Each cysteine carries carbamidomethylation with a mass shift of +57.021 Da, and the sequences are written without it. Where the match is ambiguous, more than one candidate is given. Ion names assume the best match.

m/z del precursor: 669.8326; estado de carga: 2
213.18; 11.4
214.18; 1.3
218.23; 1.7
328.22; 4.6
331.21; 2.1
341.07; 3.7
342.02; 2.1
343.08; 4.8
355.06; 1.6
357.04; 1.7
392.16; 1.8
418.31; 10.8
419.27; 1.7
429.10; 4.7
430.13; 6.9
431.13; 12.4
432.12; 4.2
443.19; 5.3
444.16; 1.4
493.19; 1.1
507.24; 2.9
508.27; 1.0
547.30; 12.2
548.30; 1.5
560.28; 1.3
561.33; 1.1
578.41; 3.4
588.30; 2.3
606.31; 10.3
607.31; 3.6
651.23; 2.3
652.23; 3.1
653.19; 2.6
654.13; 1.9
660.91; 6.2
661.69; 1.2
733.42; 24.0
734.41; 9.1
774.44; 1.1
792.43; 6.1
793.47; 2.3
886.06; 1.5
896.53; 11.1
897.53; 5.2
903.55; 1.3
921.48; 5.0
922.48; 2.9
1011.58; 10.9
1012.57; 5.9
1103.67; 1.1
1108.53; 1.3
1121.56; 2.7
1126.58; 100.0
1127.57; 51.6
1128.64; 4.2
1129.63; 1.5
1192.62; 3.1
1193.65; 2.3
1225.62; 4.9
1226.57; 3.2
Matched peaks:
  218.23 y2 +AK
  331.21 y3 +L
  418.31 y4 +S
  547.30 y5 +E
  733.42 y6 +W
  896.53 y7 +Y
  1011.58 y8 +D
  1126.58 y9 +D
  1225.62 y10 +V
  213.18 b2 +IV
  328.22 b3 +D
  443.19 b4 +D
  606.31 b5 +Y
  792.43 b6 +W
  921.48 b7 +E
  1121.56 b9 +SL
  1192.62 b10 +A
  588.30 b5-18
  578.41 a5
  660.91 precursor-18^2+
  419.27 y4 isotope
  444.16 b4 isotope
  548.30 y5 isotope
  607.31 b5 isotope
  734.41 y6 isotope
  793.47 b6 isotope
  897.53 y7 isotope
  922.48 b7 isotope
  1012.57 y8 isotope
  1127.57 y9 isotope
  1193.65 b10 isotope
  1226.57 y10 isotope
What it could be:
- IVDDYWESLAK (prob. 0.99)
Chemical formula: C62H91N13O20 | Calculated mass: 1337.6503 Da | Precursor mass error: +0.2 ppm | Share of listed intensity explained: 81% | Protein match: SWI/SNF global transcription activator complex subunit SWP82 (SWP82, P43554) | Location: 206-216 | Protein's organism: Saccharomyces cerevisiae | Residues the ladder does not order: none

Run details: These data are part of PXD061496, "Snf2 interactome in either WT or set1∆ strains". This one is from Saccharomyces cerevisiae. Sample conditions: material: Snf2-GFP affinity purification; extract: GFP nanobody pull-down, in-gel trypsin digest. Proteolysis: trypsin. Measurements were performed with Orbitrap Fusion as the instrument. MS2 resolution: low (0.5 m/z tolerance).